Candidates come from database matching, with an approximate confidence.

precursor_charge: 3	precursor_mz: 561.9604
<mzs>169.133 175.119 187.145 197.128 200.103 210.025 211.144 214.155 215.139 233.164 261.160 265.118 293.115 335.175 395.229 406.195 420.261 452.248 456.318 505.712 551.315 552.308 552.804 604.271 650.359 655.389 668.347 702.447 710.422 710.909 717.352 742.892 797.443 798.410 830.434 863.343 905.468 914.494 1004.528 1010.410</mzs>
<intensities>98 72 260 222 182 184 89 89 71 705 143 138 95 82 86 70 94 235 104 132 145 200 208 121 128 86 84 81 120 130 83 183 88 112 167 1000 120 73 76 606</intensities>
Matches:
  AQLETHVGQLMESLK (tentative)
Precursor neutral mass: 1682.859 Da
Ions assigned: y13 2+ at 742.89, b2 at 200.10, y7-H2O at 830.43, y8 at 905.47, y14-NH3 2+ at 798.41, y9 at 1004.53

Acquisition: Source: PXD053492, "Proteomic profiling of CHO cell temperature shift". The sample was taken from Cricetulus griseus. Sample details: strain: CHO-K1 (monoclonal antibody producing); material: cells; medium: SFM-II; treatment: temperature shift to 31 °C. The peptides come from proteins digested with trypsin. Mass spectrometer: Orbitrap Eclipse. Fragmentation method: HCD.